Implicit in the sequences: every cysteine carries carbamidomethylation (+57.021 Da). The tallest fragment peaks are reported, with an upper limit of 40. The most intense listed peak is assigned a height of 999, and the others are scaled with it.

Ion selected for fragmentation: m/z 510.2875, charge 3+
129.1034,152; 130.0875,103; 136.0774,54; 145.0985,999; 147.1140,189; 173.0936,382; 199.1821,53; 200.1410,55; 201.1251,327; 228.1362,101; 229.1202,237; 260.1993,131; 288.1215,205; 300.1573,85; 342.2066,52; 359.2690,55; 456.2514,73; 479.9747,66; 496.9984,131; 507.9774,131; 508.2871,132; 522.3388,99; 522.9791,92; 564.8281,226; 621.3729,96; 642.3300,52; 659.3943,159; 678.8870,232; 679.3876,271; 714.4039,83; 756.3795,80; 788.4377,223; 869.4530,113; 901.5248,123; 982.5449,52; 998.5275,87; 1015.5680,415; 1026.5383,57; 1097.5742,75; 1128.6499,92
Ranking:
1. TADLINLQ[Deamidated]HYVIK (99%)
Molecular formula: C70H113N17O21; Calculated mass: 1527.8297 Da; Protein match: Serine/threonine-protein kinase 40 (STK40, Q8N2I9); Precursor neutral mass: 1527.841 Da
What each peak is:
- 129.1034: y1-H2O
- 130.0875: y1-NH3
- 136.0774: imm. Y
- 145.0985: a2
- 147.1140: y1
- 173.0936: b2
- 200.1410: IN-CO internal
- 201.1251: DL-CO internal
- 228.1362: IN internal
- 229.1202: DL internal
- 260.1993: y2
- 288.1215: b3
- 300.1573: ADL internal
- 342.2066: DLI internal
- 359.2690: y3
- 456.2514: DLIN internal
- 508.2871: y8(2+)
- 522.3388: y4
- 564.8281: y9(2+)
- 621.3729: y10(2+)
- 659.3943: y5
- 678.8870: y11(2+)
- 679.3876: y11(2+)+i
- 714.4039: y12(2+)
- 788.4377: y6
- 901.5248: y7
- 1015.5680: y8
- 1128.6499: y9

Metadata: Taxon: Homo sapiens. The protein sample was treated with trypsin for digestion. MS2 fragmentation method: HCD.